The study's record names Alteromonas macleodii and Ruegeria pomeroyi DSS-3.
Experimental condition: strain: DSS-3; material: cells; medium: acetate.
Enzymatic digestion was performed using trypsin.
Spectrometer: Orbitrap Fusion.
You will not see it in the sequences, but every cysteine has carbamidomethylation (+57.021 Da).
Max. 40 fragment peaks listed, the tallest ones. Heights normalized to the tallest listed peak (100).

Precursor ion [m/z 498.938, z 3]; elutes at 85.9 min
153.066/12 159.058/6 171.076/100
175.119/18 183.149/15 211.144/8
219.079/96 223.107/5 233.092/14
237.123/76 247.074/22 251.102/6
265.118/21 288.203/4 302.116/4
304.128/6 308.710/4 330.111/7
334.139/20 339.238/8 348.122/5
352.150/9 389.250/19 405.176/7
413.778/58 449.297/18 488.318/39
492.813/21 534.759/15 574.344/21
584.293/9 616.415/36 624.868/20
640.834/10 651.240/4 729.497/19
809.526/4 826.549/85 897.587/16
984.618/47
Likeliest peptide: DMTYSAPLKVTLR - 99%
Formula: C66H111N17O20S
Monoisotopic mass: 1493.7912 Da
Explained intensity: 82%
Backbone bonds with an ion: 11 of 12
Protein match: DNA-directed RNA polymerase subunit beta (rpoB, Q5LMQ5)
Protein's organism: Ruegeria pomeroyi
Ions assigned:
175.119	y1
183.149	internal-PL-CO
211.144	internal-PL
219.079	a2
223.107	internal-YS-CO
233.092	internal-YS-H2O
237.123	internal-TY-CO
247.074	b2
251.102	internal-YS
265.118	internal-TY
288.203	y2
308.710	y5^2
330.111	b3-H2O
334.139	internal-TYS-H2O
339.238	internal-PLK
348.122	b3
352.150	internal-TYS
389.250	y3
413.778	y7^2
449.297	y8^2
488.318	y4
492.813	y9^2
574.344	y10^2
616.415	y5
624.868	y11^2
651.240	b6-H2O
729.497	y6
809.526	y7-NH3
826.549	y7
897.587	y8
984.618	y9